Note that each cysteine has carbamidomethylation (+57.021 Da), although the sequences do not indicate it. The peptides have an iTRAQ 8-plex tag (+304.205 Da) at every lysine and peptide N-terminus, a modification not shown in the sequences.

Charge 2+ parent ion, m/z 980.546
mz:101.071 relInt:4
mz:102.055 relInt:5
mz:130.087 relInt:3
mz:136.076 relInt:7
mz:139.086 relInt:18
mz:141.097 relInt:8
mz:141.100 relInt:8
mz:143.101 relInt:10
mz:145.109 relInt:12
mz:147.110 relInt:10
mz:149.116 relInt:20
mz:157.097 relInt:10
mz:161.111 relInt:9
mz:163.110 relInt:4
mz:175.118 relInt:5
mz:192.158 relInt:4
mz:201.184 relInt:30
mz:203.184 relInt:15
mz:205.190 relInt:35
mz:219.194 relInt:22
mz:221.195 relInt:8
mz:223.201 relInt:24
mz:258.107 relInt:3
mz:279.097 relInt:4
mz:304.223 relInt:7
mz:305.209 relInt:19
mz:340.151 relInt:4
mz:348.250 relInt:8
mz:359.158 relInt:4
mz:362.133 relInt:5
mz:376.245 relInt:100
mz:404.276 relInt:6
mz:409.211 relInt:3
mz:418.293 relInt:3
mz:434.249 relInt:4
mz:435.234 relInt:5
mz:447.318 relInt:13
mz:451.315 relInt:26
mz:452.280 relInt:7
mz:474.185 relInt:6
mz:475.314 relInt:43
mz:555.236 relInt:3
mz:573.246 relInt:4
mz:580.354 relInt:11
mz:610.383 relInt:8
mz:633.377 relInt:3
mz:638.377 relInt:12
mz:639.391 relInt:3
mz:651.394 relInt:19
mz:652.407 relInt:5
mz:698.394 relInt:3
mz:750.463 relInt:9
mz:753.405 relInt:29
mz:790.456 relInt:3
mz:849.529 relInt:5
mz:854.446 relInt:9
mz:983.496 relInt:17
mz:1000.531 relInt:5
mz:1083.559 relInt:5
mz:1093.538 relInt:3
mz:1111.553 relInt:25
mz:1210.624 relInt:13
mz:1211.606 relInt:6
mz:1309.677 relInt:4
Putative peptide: AVYDTEQVVAEK 99%
Elemental formula: C73[13C]14H142N20[15N]2O28; Bond coverage: 11 of 11; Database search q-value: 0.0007; From protein: Aminoacyl-transfer RNA synthetases class-II family profile domain-containing protein (PHATRDRAFT_44902, B7FW24); Location: 169-180; Order not shown by the fragments: none
Labelled peaks: 101.071: imm(Q), 102.055: imm(E), 136.076: imm(Y), 258.107: int. EQ, 279.097: int. YD, 305.209: whole tag, 348.250: a_1, 376.245: b_1, 447.318: a_2, 451.315: y_1, 475.314: b_2, 580.354: y_2, 610.383: a_3, 633.377: y_3-H2O, 638.377: b_3, 651.394: y_3, 750.463: y_4, 753.405: b_4, 849.529: y_5, 854.446: b_5, 983.496: b_6, 1083.559: a_7, 1093.538: b_7-H2O, 1111.553: b_7, 1210.624: b_8, 1309.677: b_9

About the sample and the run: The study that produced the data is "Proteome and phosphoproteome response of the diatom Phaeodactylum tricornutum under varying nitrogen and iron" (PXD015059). Organism(s): Phaeodactylum tricornutum. Experimental condition: material: cells. The digesting enzyme was trypsin. MS/MS acquired on LTQ Orbitrap Velos.